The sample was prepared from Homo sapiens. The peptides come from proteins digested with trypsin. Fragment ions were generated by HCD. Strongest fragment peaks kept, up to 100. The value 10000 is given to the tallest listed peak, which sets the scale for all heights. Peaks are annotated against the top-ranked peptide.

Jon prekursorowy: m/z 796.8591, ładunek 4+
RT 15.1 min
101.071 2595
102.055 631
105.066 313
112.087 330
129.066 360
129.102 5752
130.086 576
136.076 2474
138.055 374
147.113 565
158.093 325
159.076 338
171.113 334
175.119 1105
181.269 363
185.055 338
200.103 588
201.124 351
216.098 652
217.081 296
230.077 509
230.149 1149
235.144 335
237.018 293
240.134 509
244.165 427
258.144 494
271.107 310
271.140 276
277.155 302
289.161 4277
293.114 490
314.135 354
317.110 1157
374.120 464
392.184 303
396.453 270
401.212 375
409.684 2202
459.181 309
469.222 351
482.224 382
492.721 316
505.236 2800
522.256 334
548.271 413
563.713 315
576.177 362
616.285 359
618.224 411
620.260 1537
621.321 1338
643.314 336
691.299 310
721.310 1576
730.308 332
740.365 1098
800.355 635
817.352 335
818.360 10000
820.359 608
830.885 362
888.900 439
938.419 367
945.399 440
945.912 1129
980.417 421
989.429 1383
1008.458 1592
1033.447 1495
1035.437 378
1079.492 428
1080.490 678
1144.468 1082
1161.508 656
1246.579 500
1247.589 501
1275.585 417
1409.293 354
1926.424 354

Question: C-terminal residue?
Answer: Residue: arginine (R).

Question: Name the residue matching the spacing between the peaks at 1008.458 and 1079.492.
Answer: Measured gap 71.034 versus residue mass 71.037: a match to alanine (A).

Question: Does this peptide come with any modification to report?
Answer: No.

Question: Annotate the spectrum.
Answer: 175.119 (y1); 289.161 (y3); 505.236 (y5); 620.260 (y6); 721.310 (y7); 818.360 (y8); 409.684 (y8++); 1033.447 (y10); 1161.508 (y11); 830.885 (y15++); 945.912 (y17++); 989.429 (y18++); 230.149 (b2); 522.256 (b4); 621.321 (b5); 469.222 (b8++); 1008.458 (b9); 1079.492 (b10); 158.093 (y1-NH3); 800.355 (y8-H2O); 1144.468 (y11-NH3); 980.417 (y18-H2O++); 200.103 (int. AQ); 216.098 (int. QS); 217.081 (int. TD); 230.077 (int. ND); 240.134 (int. KE-H2O); 258.144 (int. KE); 271.140 (int. AAQ); 293.114 (int. EY); 314.135 (int. PTD); 317.110 (int. SND); 374.120 (int. DEE); 101.071 (Imm-Q); 102.055 (Imm-E); 112.087 (Imm-R-NH3); 136.076 (Imm-Y)

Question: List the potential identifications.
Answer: TKEYVSNDAAQSDDEEKLQSQPTDTDGGR
Conf.: 99%
Also possible: nothing close

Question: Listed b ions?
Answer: b2, b4, b5, b8, b9 and b10.

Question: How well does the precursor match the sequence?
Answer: The calculated m/z is 796.8592, so the error is -0.1 ppm.

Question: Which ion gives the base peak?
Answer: m/z 818.360, ion y8, the last 8 residues (PTDTDGGR), charge 1+.